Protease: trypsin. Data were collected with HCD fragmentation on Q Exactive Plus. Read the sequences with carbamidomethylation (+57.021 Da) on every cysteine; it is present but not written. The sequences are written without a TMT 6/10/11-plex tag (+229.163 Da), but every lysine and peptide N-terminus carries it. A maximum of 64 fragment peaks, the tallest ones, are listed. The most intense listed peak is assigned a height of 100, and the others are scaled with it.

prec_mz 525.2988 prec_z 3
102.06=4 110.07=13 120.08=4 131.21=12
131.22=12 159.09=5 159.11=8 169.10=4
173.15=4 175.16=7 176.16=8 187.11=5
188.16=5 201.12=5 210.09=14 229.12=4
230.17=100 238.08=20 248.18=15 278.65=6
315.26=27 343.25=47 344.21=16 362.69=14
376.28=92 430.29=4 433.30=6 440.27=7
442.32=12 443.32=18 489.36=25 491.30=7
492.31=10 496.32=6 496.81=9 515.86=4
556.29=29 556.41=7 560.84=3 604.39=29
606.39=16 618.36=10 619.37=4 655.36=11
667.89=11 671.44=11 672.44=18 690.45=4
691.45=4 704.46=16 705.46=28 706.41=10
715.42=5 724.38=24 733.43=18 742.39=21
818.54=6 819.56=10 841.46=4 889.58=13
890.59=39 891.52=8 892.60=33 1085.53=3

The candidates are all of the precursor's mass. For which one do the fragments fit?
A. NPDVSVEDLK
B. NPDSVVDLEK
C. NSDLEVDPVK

NPDVSVEDLK, choice A.

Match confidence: 0.99
Ion assignments:
- 230.17: whole tag
- 376.28: y1+
- 604.39: y3+
- 556.29: b3+
- 489.36: y2+
- 724.38: b5-H2O+
- 742.39: b5+
- 733.43: y4+
- 344.21: b1+
- 655.36: b4+
- 715.42: y4-H2O+
- 841.46: b6+
- 102.06: imm. E
- 1085.53: b8+